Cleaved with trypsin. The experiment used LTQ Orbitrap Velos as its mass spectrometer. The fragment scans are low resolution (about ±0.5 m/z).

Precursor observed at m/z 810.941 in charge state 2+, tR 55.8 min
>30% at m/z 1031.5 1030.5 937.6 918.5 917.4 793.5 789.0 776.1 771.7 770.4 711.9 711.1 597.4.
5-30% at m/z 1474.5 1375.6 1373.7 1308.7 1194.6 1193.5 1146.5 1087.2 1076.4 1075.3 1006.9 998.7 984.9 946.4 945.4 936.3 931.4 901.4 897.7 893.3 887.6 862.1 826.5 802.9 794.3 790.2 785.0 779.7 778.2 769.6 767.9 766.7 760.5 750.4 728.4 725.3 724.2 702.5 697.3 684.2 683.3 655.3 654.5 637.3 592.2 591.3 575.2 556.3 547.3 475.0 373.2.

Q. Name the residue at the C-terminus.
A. Lysine, K.

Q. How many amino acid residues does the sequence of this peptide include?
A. It has 14 residues.

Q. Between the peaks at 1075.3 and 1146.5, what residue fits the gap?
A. A gap of 71.2 fits alanine (A), residue mass 71.0.

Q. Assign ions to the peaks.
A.
y(6): 683.3
y(7): 770.4
y(8): 917.4
y(9): 1030.5
y(10): 1193.5
y(10)++: 597.4
y(11)++: 654.5
y(12)++: 711.1
y(13)++: 760.5
b(5): 591.3
b(9): 1075.3
b(10): 1146.5
b(12): 1373.7
y(8) iso1: 918.5
y(9) iso1: 1031.5
y(10) iso1: 1194.6

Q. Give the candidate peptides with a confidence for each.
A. TVLNYIFSHAQVTK
Estimated confidence: 0.99

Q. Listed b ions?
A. b5, b9, b10 and b12.

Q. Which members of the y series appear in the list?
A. y6, y7, y8, y9, y10, y11, y12 and y13.

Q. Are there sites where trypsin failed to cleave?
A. Missed sites: 0.